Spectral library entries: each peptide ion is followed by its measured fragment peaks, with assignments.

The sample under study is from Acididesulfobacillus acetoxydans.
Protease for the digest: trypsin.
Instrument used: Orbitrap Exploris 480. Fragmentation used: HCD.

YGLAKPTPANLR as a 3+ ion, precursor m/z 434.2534
[102.055, 22]
[110.072, 3]
[119.049, 3]
[129.103, 37]
[130.050, 3]
[136.076, 61] [immonium Y]
[143.118, 5]
[147.045, 6]
[148.076, 2]
[158.093, 3] [y1-NH3+]
[171.113, 5]
[175.120, 19] [y1+]
[183.114, 9]
[193.098, 4] [a2+]
[199.072, 4]
[200.140, 12]
[201.124, 8]
[217.083, 3]
[221.093, 5] [b2+]
[228.651, 4]
[229.119, 6]
[239.153, 2]
[259.141, 8]
[263.162, 3]
[272.169, 3]
[276.168, 18]
[285.673, 5] [y5++]
[286.167, 3]
[312.156, 3]
[327.683, 2] [y6-NH3++]
[341.681, 4]
[368.211, 4]
[371.205, 9]
[375.236, 40]
[377.218, 2]
[384.724, 3] [y7++]
[402.249, 4] [y3+]
[422.901, 2]
[448.770, 5] [y8++]
[456.294, 4]
[473.286, 5] [y4+]
[484.290, 16] [y9++]
[486.269, 15]
[504.280, 91]
[543.329, 4]
[553.312, 19] [y5-NH3+]
[569.346, 13] [y11++]
[570.339, 20] [y5+]
[571.324, 24]
[583.351, 4]
[603.349, 28]
[671.388, 3] [y6+]
[672.371, 23]
[682.354, 7]
[700.365, 100]
[714.384, 5] [b7-NH3+]
[724.412, 2]
[732.392, 6]
[750.430, 3] [y7-H2O+]
[754.422, 2]
[768.439, 52] [y7+]
[771.440, 5]
[799.434, 14]
[928.477, 5]
Confidence: 99%

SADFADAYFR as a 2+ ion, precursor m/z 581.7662
[101.072, 8]
[104.054, 5]
[110.071, 12]
[120.081, 23] [immonium F]
[129.103, 17]
[130.086, 4]
[131.082, 25] [a2+]
[133.062, 4]
[136.076, 7] [immonium Y]
[143.119, 7]
[147.114, 4]
[159.077, 18] [b2+]
[173.130, 8]
[175.088, 4]
[175.120, 17] [y1+]
[183.114, 5]
[185.166, 6]
[187.146, 6]
[201.125, 6]
[215.141, 5]
[217.100, 4]
[235.109, 86]
[235.140, 4]
[244.094, 20]
[246.159, 5]
[263.104, 30]
[274.105, 22] [b3+]
[300.166, 3]
[317.194, 14]
[334.139, 3] [int. ADF]
[343.163, 4]
[378.130, 13]
[384.232, 7]
[395.157, 13]
[428.227, 5]
[445.255, 30]
[485.256, 5] [y3+]
[506.192, 14]
[541.312, 4]
[556.289, 17] [y4+]
[558.339, 100]
[560.239, 5]
[595.646, 4]
[605.261, 7]
[657.408, 52]
[659.392, 10]
[671.316, 22] [y5+]
[690.385, 4]
[730.423, 8]
[742.354, 26] [y6+]
[762.401, 5]
[768.431, 11]
[785.466, 27]
[819.435, 4]
[830.476, 4]
[861.461, 4]
[883.465, 9]
[889.421, 15] [y7+]
[890.444, 11]
[900.497, 52]
[921.509, 4]
[961.518, 9]
[1004.453, 22] [y8+]
[1048.543, 7]
Confidence: 99%

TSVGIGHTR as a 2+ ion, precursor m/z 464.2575
[110.072, 2] [immonium H]
[116.071, 3]
[129.103, 82]
[141.103, 3]
[143.082, 3]
[143.119, 3]
[147.114, 3]
[155.119, 2]
[159.114, 6] [int. SV-CO]
[161.093, 16] [a2+]
[169.098, 4] [int. SV-H2O]
[171.078, 8] [b2-H2O+]
[175.120, 9] [y1+]
[186.125, 24]
[187.109, 3] [int. SV]
[189.088, 25] [b2+]
[197.130, 2]
[199.109, 2]
[218.151, 3]
[228.136, 3] [int. GIG]
[235.629, 2] [y4++]
[239.153, 7]
[240.135, 2]
[244.131, 2] [int. SVG]
[247.076, 2]
[257.162, 7]
[260.145, 2]
[270.147, 11] [b3-H2O+]
[276.168, 17] [y2+]
[292.172, 2] [y5++]
[314.184, 3]
[320.682, 13] [y6++]
[327.168, 3] [b4-H2O+]
[335.226, 14]
[345.179, 7] [b4+]
[370.214, 19] [y7++]
[398.243, 3]
[399.275, 6]
[399.736, 2]
[404.725, 2] [y8-H2O++]
[405.221, 2] [y8-NH3++]
[413.228, 6] [y3+]
[413.732, 8] [y8++]
[427.269, 6]
[430.267, 2]
[433.237, 2]
[436.259, 5]
[446.245, 2]
[447.254, 2]
[455.253, 5] [precursor-H2O++]
[470.249, 45] [y4+]
[473.321, 3]
[485.238, 5]
[502.265, 41]
[583.334, 14] [y5+]
[605.321, 2]
[615.350, 6]
[623.327, 4] [y6-NH3+]
[640.356, 100] [y6+]
[669.445, 41]
[672.371, 42]
[739.425, 35] [y7+]
[743.409, 95]
[826.459, 9] [y8+]
Confidence: 99%